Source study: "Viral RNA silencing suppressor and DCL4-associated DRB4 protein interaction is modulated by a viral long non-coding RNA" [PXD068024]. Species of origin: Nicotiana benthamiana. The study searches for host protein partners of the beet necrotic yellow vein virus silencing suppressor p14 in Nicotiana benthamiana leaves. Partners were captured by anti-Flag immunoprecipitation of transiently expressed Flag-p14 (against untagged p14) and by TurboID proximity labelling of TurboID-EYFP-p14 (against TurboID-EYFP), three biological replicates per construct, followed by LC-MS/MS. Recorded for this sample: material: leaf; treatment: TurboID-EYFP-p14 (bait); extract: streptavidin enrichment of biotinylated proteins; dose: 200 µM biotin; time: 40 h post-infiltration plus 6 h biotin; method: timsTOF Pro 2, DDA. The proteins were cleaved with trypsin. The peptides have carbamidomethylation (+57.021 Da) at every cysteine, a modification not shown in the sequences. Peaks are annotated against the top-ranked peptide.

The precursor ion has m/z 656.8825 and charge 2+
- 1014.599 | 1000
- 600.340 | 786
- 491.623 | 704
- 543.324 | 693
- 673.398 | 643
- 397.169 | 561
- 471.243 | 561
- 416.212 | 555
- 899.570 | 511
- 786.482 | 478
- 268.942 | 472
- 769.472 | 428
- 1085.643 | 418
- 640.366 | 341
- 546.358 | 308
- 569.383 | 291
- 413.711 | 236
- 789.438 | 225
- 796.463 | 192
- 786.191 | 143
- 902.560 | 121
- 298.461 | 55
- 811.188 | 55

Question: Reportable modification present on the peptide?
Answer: No, nothing to report.

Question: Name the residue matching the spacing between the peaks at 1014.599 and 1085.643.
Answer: They sit 71.044 apart, and that matches alanine (A) (residue mass 71.037).

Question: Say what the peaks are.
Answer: y(5) 673.398, y(6) +L 786.482, y(7) +I 899.570, y(8) +D 1014.599, y(9) +A 1085.643, y(9)++ 543.324, y(10)++ +N 600.340, b(6) 640.366, y(6)-NH3 769.472, b(4)-NH3 397.169, int(DILE) 471.243

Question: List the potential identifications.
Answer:
- LNADILEQLKR	99%

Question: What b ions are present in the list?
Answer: b6.